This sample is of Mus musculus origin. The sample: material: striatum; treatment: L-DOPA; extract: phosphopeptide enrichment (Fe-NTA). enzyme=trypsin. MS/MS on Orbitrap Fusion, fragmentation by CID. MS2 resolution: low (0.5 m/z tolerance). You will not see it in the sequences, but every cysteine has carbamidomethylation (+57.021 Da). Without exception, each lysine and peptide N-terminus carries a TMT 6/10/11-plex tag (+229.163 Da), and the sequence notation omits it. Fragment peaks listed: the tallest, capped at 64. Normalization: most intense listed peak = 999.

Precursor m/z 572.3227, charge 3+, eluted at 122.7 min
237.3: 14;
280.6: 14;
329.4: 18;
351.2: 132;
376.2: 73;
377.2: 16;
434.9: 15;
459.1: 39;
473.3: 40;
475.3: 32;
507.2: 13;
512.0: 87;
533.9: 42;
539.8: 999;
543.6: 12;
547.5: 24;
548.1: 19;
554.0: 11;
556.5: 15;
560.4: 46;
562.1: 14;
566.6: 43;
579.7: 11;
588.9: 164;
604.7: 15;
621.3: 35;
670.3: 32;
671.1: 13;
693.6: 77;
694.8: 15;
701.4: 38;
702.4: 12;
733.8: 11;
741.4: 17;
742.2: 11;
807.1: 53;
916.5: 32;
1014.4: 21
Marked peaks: 376.2 y1 +K, 475.3 y2 +V, 701.4 y4 +PE, 351.2 y4^2, 512.0 y7^2 +PGS[+79.9663], 588.9 y9^2 +PG, 1014.4 b8, 670.3 b11^2 +PEV, 916.5 b8-H3PO4, 459.1 b8-H3PO4^2, 547.5 b9-H2O^2, 539.8 precursor-H3PO4^3, 566.6 precursor-H2O^3, 377.2 y1 isotope, 702.4 y4 isotope
Putative peptide: VPLPGPGS[+79.9663]PEVK
Conf.: 0.99
Elemental formula: C70[13C]8H130N15[15N]2O23P | Monoisotopic mass: 1713.9472 Da | Share of listed intensity explained: 77% | Backbone bonds with an ion: 5 of 11 | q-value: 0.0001 | Protein: Caskin-1 (Caskin1, Q6P9K8) | Residues whose order the peaks leave open: V1-L3, P4-G5, P6-S8, P9-E10